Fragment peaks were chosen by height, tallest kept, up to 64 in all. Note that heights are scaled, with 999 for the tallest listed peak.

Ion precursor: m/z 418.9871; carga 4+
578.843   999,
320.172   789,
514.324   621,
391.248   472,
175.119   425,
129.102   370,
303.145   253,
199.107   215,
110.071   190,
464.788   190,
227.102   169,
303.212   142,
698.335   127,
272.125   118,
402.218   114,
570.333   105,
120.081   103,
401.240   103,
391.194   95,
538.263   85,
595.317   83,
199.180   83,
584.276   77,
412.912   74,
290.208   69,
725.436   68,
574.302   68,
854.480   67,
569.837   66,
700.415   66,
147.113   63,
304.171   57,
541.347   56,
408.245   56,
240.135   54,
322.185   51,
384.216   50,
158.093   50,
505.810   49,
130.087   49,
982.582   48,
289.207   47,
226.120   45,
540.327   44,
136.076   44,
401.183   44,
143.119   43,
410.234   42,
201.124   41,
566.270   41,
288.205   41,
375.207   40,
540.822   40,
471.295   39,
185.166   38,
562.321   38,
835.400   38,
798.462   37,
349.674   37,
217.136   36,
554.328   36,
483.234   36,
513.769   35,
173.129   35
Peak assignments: 175.119 y1 +R; 698.335 y7; 349.674 y7²⁺; 835.400 y8 +H; 595.317 y12²⁺; 158.093 y1-NH3; 199.180 a2; 110.071 immonium H
Candidate peptides: {"LLEKAAVLHGGGTNHR": "favoured"}
Observed mass: 1671.919 Da

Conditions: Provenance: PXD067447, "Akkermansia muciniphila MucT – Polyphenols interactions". The sample was obtained from Akkermansia muciniphila ATCC BAA-835. Experimental condition: strain: MucT (ATCC BAA-835); material: cells; medium: basal medium; treatment: vehicle control; time: 21 h. Digested with trypsin. MS instrument: Orbitrap Exploris 480 | fragmentation: HCD.